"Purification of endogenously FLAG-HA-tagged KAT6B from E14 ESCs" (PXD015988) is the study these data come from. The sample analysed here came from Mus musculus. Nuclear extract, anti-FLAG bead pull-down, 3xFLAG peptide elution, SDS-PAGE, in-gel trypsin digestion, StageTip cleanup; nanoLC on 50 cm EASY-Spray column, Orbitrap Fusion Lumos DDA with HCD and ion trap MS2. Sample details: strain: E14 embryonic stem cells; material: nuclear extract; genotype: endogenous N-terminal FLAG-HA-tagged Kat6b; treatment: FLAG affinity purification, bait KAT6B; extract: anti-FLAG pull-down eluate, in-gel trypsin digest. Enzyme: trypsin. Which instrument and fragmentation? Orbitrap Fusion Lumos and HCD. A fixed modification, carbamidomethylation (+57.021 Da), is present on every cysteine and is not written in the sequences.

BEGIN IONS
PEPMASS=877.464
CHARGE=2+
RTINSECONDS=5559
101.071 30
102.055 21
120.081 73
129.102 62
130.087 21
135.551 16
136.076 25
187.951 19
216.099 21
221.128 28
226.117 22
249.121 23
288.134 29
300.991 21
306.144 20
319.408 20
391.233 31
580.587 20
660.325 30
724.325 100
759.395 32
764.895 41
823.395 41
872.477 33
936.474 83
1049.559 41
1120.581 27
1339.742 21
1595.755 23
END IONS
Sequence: FTGINTAILVGGM[Oxidation]STQK
Est. probability: 0.90
Matched intensity: 66%
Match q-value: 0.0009
Residues whose order the peaks leave open: F1-T2, I4-A7, G11-K17
Matched peaks:
101.07 → imm Q
120.08 → imm F
129.10 → y1-H2O
130.09 → y1-NH3
221.13 → a2
249.12 → b2
288.13 → b3-H2O
306.14 → b3
660.33 → y7-CH4SO
724.33 → y7
759.40 → y8-CH4SO
823.40 → y8
872.48 → y9-CH4SO
936.47 → y9
1049.56 → y10